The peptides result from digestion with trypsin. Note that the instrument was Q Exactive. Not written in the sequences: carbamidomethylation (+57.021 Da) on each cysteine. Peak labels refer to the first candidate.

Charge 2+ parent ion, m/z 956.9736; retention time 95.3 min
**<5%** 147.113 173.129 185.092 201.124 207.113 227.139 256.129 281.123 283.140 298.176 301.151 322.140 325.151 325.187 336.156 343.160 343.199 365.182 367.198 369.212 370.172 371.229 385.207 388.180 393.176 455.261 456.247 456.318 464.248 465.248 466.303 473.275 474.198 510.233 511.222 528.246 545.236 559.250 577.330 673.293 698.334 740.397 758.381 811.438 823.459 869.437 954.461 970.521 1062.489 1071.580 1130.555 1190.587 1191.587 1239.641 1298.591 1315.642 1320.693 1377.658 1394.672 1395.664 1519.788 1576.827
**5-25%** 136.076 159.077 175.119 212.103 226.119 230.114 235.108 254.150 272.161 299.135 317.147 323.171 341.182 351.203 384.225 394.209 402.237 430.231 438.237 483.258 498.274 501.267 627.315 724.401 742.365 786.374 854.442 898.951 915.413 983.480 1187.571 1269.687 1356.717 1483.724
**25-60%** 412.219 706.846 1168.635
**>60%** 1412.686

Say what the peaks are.
y1 = 147.113, b2 = 159.077, internal-SL-CO = 173.129, internal-SL = 201.124, b3-H2O = 212.103, internal-PQ = 226.119, b3 = 230.114, internal-ASL-H2O = 254.150, internal-ASL = 272.161, internal-PQG = 283.140, b4-H2O = 299.135, b4 = 317.147, internal-AASL = 343.199, y3 = 351.203, internal-SLAP = 369.212, a5 = 402.237, b5-H2O = 412.219, b5 = 430.231, a6 = 473.275, b6-H2O = 483.258, y4 = 498.274, b6 = 501.267, internal-PQGFE = 559.250, y5 = 627.315, internal-PQGFEN = 673.293, y12-NH3 2+ = 698.334, y12 2+ = 706.846, y6 = 740.397, y13 2+ = 742.365, y7 = 854.442, y16-NH3 2+ = 869.437, y8 = 983.480, y9 = 1130.555, y10 = 1187.571, y11 = 1315.642, y12-H2O = 1394.672, y12-NH3 = 1395.664, y12 = 1412.686, y13 = 1483.724

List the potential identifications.
SAASLAPQGFENIEFGFK
Confidence in the match: 99%
Further peaks fit a co-eluting peptide: YATGYSTPTFVFLTSTR [z=2] - y1 = 175.119, b2 = 235.108, b3 = 336.156, b4 = 393.176, y4 = 464.248, y5 = 577.330, y6 = 724.401, y9 = 1071.580, y10 = 1168.635, y11 = 1269.687, y12 = 1356.717, y13 = 1519.788